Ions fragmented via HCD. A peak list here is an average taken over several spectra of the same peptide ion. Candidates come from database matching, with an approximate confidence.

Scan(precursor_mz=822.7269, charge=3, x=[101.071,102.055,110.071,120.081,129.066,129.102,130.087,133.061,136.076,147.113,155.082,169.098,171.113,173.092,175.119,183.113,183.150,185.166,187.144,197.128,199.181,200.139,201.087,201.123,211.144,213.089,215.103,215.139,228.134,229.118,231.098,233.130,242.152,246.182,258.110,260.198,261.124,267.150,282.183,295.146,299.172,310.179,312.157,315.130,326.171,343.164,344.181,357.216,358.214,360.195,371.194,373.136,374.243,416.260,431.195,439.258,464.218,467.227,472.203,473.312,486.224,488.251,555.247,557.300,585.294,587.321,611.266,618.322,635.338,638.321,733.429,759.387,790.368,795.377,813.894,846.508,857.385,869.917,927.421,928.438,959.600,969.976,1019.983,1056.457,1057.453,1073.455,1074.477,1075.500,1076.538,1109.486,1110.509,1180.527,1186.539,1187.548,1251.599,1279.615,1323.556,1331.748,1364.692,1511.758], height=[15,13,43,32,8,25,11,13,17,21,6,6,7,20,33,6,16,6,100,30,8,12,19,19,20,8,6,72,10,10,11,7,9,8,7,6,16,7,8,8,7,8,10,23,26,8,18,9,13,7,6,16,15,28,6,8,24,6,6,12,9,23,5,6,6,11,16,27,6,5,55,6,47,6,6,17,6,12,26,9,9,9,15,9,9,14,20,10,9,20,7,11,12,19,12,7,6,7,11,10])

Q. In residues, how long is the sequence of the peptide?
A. 22 residues in total.

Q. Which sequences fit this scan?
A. AENITAQPFDAVIFHGDSDQLR with a sodium ion in place of a proton (+21.982 Da) (unlocalised)
Est. probability: 99%

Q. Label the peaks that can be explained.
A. {"101.071": "imm. Q", "102.055": "imm. E", "110.071": "imm. H", "120.081": "imm. F", "173.092": "a2", "175.119": "y1", "201.087": "b2", "315.130": "b3", "416.260": "y3", "464.218": "y8^2+", "585.294": "y10-H2O^2+", "618.322": "y5", "790.368": "y7", "869.917": "y15^2+", "927.421": "y8", "928.438": "y8 iso1", "1019.983": "y18^2+", "1057.453": "y9-NH3", "1076.538": "y19^2+", "1109.486": "b10", "1180.527": "b11"}